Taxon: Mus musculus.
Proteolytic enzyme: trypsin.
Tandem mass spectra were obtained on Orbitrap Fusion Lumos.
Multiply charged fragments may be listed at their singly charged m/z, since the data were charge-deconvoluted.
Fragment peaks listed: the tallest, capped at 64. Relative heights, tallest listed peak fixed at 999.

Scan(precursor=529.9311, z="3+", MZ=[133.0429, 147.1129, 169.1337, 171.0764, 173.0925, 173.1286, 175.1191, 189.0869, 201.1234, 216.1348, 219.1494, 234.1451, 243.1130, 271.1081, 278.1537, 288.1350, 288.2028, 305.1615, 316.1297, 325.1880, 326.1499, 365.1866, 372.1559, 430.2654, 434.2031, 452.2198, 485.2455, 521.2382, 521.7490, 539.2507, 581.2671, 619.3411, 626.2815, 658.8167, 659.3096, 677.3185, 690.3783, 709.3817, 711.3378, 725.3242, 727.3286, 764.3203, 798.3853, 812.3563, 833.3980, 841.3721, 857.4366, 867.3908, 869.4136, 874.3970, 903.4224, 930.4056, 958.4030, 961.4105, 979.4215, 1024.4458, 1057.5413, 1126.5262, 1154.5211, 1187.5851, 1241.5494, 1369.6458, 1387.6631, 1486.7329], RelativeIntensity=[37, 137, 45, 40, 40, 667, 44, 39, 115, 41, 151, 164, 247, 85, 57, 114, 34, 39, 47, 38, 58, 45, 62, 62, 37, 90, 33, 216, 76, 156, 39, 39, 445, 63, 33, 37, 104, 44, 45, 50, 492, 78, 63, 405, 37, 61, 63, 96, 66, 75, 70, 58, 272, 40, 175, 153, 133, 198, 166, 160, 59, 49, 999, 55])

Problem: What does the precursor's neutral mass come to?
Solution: (m/z − 1.00728) × 3 = 1586.771 Da.

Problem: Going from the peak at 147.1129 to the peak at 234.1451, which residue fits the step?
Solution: The match is serine (S): gap 87.0322, residue mass 87.0320.

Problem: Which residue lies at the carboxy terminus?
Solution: K, that is, lysine.

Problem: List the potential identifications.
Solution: TVAEQRPESC[Carbamidomethyl]PVSK (99%)

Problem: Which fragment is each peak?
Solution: 147.1129 -> y1 | 234.1451 -> y2 | 430.2654 -> y4 | 903.4224 -> y8 | 452.2198 -> y8^2+ | 1187.5851 -> y10 | 658.8167 -> y11^2+ | 1387.6631 -> y12 | 1486.7329 -> y13 | 201.1234 -> b2 | 216.1348 -> y2-H2O | 521.7490 -> y9-NH3^2+ | 1369.6458 -> y12-H2O | 173.1286 -> a2 | 485.2455 -> int. AEQR | 133.0429 -> imm. C(cam)